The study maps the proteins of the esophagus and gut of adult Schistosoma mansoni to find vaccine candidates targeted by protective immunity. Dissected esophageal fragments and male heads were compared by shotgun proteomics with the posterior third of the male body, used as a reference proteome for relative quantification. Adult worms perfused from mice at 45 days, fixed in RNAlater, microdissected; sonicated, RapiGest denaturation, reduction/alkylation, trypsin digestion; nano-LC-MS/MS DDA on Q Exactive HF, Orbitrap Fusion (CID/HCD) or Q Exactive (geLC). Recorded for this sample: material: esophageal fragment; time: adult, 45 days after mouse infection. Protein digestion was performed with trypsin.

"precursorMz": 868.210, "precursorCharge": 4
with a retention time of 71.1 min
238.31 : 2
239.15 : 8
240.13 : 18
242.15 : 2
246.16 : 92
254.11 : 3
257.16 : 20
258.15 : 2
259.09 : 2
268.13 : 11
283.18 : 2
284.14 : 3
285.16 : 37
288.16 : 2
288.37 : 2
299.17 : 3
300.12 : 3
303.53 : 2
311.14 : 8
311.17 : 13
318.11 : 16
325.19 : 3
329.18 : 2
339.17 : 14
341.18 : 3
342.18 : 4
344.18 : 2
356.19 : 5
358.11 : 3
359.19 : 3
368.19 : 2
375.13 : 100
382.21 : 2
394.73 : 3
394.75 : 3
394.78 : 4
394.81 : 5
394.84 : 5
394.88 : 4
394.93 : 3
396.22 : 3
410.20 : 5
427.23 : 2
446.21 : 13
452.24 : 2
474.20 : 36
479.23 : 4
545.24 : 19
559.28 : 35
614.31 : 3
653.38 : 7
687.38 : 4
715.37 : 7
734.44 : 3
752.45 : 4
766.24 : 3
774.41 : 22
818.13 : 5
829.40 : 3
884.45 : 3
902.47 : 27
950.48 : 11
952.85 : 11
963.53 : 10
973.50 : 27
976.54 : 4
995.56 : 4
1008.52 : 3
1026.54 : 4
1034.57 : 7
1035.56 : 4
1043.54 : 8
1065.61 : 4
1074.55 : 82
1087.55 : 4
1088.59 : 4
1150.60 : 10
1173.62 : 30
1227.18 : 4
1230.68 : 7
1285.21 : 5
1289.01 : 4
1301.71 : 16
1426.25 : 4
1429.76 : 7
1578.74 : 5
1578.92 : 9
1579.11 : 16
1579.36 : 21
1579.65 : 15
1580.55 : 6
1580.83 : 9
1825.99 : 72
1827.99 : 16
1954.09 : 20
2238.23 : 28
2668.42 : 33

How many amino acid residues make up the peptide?
32 amino acid residues.

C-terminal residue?
R, arginine.

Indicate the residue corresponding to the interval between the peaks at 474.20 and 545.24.
Here the gap is 71.04, a match for alanine (A) with its residue mass of 71.04.

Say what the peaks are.
240.13 = int(ASV-H2O) | 242.15 = int(LQ) | 246.16 = y2 | 254.11 = b2-CH4SO | 257.16 = int(QK) | 258.15 = int(ASV) | 284.14 = int(PW) | 285.16 = int(QGV) | 288.16 = int(SVT) | 299.17 = int(GVAA) | 311.14 = b3-CH4SO | 318.11 = b2 | 329.18 = int(VAAS) | 356.19 = int(QGVA) | 358.11 = b3-NH3 | 359.19 = int(ASVT) | 375.13 = b3 | 410.20 = b4-CH4SO | 446.21 = a4 | 474.20 = b4 | 545.24 = b5 | 559.28 = y5 | 653.38 = int(PWLQK) | 687.38 = y6 | 752.45 = int(PWLQKV) | 774.41 = y7 | 818.13 = y22^3 | 902.47 = y8 | 973.50 = y9 | 1074.55 = y10 | 1173.62 = y11 | 1301.71 = y12 | 1580.83 = b16-CH4SO | 1825.99 = y16 | 1954.09 = y17 | 2238.23 = y20 | 2668.42 = y24

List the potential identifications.
  [+42.0106]-M[+15.9949]QGVAASVTDTLGNLKPWLQKVTAQSKPTDAR	0.99

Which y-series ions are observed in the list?
y2, y5, y6, y7, y8, y9, y10, y11, y12, y16, y17, y20, y22 and y24.

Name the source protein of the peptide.
AP complex subunit beta (A0A3Q0KED0), residues 1 to 32.